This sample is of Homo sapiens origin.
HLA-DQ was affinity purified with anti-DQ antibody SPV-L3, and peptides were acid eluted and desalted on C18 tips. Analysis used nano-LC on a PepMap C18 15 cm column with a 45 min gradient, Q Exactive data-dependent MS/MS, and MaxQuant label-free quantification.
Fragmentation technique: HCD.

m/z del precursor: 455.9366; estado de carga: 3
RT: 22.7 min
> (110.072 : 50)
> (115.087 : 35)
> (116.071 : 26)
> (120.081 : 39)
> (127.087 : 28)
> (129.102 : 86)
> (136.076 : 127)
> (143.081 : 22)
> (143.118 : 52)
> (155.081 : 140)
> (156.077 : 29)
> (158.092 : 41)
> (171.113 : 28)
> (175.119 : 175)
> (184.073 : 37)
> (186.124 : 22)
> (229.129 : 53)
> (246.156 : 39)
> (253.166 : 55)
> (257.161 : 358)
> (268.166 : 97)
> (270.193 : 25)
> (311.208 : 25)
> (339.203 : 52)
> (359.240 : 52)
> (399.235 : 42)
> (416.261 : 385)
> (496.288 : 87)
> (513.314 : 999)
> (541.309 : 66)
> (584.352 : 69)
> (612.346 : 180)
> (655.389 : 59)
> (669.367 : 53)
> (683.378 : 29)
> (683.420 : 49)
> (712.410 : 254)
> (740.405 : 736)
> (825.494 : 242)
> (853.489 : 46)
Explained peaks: {"y1 +R": 175.119, "y2 +A": 246.156, "y3 +L": 359.240, "y4 +G": 416.261, "y5 +P": 513.314, "y5 2+": 257.161, "y7 +GL": 683.420, "y9 +AA": 825.494, "b2 +LR": 270.193, "b3 +E": 399.235, "b5 +AA": 541.309, "b6 +A": 612.346, "b7 +A": 683.378, "b8 +G": 740.405, "b9 +L": 853.489, "y1-NH3": 158.092, "y2-NH3": 229.129, "y5-NH3": 496.288, "b2-NH3": 253.166, "b2-NH3 2+": 127.087, "a6": 584.352, "a7": 655.389, "a8": 712.410, "internal AA-CO": 115.087, "internal AA": 143.081, "internal GL-CO": 143.118, "internal PG": 155.081, "internal GL": 171.113, "internal GLP": 268.166, "internal AGLP": 339.203}
Candidate: LREAAAAGLPGLAR
Confidence: confident, 99%
Not ruled out: n/a
Bonds covered: 11 of 13
Species: Homo sapiens
Observed mass: 1364.788 Da
Residues the ladder does not order: L1-R2